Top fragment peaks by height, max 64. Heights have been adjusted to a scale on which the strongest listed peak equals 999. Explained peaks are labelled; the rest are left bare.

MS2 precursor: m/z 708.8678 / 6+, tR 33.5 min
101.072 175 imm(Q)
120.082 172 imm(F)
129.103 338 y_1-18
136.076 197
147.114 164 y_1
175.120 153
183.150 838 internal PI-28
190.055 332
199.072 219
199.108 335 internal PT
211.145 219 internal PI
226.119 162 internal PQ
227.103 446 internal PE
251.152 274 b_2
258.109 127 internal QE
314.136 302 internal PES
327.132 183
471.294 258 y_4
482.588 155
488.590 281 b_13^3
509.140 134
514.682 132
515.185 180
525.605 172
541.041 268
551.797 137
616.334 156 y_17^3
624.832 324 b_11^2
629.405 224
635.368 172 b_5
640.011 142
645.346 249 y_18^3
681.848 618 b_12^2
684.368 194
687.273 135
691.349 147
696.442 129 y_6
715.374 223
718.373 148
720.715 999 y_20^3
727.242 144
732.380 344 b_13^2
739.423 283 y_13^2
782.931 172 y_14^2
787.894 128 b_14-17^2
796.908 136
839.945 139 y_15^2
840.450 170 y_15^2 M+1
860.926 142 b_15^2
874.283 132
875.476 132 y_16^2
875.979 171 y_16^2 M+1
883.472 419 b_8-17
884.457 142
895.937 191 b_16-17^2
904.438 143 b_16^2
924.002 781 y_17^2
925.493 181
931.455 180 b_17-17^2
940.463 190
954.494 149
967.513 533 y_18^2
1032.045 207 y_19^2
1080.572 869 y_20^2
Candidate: LHDIRPPASNFNTQESAPIPESPANSPTRPQMAPKPNLK, good
Theoretical neutral mass: 4247.1546 Da; Mass error: +2.0 ppm; Bonds covered: 18 of 38; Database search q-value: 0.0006; From protein: Mitochondrial inner membrane i-AAA protease supercomplex subunit MGR3 (MGR3, Q04472); Location: 35-73; Organism: Saccharomyces cerevisiae; Termini: one end was not made by the enzyme; Residues whose order the peaks leave open: L1-H2, D3-R5, P6-F11, Q14-E15, A17-I19, P27-A33, P34-K35, P36-L38

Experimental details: The sample was prepared from Saccharomyces cerevisiae. Sample details: material: mitochondria; genotype: wild type; method: Orbitrap Exploris 480, DDA positive mode. The sample was digested using trypsin. Ion dissociation was performed by HCD.